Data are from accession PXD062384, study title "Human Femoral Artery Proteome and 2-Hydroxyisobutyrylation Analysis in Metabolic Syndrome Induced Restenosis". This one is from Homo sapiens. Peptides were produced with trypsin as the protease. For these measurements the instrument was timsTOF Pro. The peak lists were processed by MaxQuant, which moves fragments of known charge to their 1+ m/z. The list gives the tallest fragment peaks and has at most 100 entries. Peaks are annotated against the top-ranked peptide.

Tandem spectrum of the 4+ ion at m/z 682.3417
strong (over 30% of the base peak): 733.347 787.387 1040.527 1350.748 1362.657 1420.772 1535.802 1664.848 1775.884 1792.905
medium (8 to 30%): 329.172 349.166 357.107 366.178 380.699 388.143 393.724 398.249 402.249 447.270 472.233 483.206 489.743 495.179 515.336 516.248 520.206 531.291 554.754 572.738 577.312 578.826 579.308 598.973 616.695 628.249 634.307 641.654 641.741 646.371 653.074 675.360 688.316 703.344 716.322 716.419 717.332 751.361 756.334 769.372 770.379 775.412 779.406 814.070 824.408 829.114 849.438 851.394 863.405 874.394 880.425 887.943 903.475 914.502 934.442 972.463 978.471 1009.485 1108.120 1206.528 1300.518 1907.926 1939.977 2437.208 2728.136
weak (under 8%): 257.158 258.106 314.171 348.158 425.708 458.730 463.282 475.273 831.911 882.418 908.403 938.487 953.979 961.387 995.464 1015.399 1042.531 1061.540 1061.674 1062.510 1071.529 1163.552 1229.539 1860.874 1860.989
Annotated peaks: [(402.25, "y4"), (447.27, "int. PVIH"), (458.73, "b7-H2O^2"), (515.34, "y5"), (516.25, "int. PDGVF"), (520.21, "int. FQED"), (577.31, "y10^2"), (646.37, "y6"), (688.32, "b5"), (769.37, "b6-H2O"), (775.41, "y7"), (787.39, "b6"), (824.41, "y15-NH3^2"), (887.94, "y16-H2O^2"), (903.48, "y8"), (934.44, "b7"), (1040.53, "y9"), (1062.51, "b8"), (1420.77, "y13"), (1535.80, "y14"), (1664.85, "y15"), (1775.88, "y16-NH3"), (1792.91, "y16"), (1939.98, "y17")]
Best match: QK(hex)PDGVFQEDAPVIHQEMIGGLR
Posterior probability: 65%